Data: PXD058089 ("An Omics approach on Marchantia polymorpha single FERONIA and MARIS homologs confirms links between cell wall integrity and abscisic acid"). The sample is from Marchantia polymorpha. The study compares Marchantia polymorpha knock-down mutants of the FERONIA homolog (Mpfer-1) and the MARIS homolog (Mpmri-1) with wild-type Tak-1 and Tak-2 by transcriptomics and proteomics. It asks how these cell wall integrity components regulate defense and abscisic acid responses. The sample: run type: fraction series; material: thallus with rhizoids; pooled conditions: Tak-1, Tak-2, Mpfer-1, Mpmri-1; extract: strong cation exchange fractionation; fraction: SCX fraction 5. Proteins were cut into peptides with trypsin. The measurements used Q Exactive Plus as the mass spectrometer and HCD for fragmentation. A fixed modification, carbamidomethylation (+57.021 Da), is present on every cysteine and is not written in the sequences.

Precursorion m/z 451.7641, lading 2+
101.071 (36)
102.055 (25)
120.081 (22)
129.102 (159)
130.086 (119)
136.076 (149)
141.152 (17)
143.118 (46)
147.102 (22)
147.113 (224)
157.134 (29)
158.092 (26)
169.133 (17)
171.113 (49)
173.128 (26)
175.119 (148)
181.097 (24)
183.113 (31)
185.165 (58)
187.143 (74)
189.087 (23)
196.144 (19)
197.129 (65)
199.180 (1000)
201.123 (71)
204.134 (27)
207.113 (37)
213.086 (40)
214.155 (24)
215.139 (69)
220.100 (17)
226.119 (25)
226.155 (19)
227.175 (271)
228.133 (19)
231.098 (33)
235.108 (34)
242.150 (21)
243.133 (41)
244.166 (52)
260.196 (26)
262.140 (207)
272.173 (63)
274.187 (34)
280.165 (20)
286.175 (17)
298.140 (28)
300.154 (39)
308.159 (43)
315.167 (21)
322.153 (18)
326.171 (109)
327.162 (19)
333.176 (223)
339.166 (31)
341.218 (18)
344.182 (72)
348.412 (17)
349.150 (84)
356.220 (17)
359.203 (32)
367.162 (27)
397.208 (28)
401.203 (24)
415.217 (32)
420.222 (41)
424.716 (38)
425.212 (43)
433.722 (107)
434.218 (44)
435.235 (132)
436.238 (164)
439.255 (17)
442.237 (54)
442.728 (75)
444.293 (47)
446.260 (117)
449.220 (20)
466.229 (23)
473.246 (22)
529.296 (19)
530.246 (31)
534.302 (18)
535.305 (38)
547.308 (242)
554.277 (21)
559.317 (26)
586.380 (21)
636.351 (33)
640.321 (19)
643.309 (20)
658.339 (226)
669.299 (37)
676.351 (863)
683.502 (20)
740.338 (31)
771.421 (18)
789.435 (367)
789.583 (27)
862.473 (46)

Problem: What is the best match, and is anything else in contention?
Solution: LLETLADK [0.99]

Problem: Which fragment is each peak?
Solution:
m/z 102.055: immonium E
m/z 129.102: y1-H2O
m/z 130.086: y1-NH3
m/z 147.113: y1
m/z 187.143: int TL-CO
m/z 197.129: int TL-H2O
m/z 199.180: a2
m/z 213.086: int ET-H2O
m/z 215.139: int TL
m/z 227.175: b2
m/z 231.098: int ET
m/z 243.133: int LE
m/z 262.140: y2
m/z 286.175: int TLA
m/z 300.154: int LAD
m/z 315.167: y3-H2O
m/z 326.171: int LET-H2O
m/z 333.176: y3
m/z 344.182: int LET
m/z 356.220: b3
m/z 401.203: int TLAD
m/z 415.217: int ETLA
m/z 439.255: b4-H2O
m/z 446.260: y4
m/z 529.296: y5-H2O
m/z 547.308: y5
m/z 658.339: y6-H2O
m/z 676.351: y6
m/z 771.421: y7-H2O
m/z 789.435: y7

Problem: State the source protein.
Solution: Electron transfer flavoprotein subunit alpha (AXG93_1160s1170, A0A176VN82), residues 251 to 258.

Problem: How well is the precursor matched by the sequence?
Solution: With a calculated m/z of 451.7633, the error comes to +1.8 ppm.

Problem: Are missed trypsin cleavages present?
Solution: Missed sites: 0.